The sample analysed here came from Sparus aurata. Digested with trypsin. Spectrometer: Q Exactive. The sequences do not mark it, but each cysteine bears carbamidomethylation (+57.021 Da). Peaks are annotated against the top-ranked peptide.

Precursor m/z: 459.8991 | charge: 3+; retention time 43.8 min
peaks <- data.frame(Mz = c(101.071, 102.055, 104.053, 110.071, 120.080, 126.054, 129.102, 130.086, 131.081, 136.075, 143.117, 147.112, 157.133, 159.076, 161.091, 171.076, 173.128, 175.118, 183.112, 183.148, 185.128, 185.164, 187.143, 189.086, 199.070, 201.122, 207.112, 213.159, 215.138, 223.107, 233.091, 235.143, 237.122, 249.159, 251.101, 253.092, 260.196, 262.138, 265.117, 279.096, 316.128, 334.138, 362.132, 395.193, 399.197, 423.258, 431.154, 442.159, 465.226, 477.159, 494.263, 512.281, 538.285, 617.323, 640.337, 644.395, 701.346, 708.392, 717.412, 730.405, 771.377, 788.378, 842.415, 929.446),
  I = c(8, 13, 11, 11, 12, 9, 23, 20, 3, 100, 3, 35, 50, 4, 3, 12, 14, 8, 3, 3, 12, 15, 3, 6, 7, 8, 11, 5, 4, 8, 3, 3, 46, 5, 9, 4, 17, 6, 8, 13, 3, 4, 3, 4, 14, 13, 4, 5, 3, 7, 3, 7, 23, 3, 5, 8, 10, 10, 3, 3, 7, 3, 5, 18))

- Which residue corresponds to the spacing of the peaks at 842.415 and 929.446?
  Gap: 87.031 | Match: serine (S) | Residue mass: 87.032

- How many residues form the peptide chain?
  12 residues in total.

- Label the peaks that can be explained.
  147.112 -> y1, 262.138 -> y2, 399.197 -> y3, 512.281 -> y4, 640.337 -> y5, 771.377 -> y6, 842.415 -> y7, 929.446 -> y8, 465.226 -> y8++, 185.128 -> b2, 129.102 -> y1-H2O, 130.086 -> y1-NH3, 157.133 -> a2, 131.081 -> int SA-CO, 159.076 -> int SA, 187.143 -> int IT-CO, 215.138 -> int IT, 223.107 -> int YS-CO, 233.091 -> int YS-H2O, 237.122 -> int TY-CO, 251.101 -> int YS, 253.092 -> int HD, 265.117 -> int TY, 101.071 -> Q immonium, 104.053 -> M immonium, 110.071 -> H immonium, 136.075 -> Y immonium

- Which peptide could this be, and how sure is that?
  1. AITYSAMQIHDK, 99%
Probable second peptide in the scan: ESYDYLK, 2+, precursor 459.22. Ions: 260.196 -> y2, 423.258 -> y3, 538.285 -> y4, 701.346 -> y5, 788.378 -> y6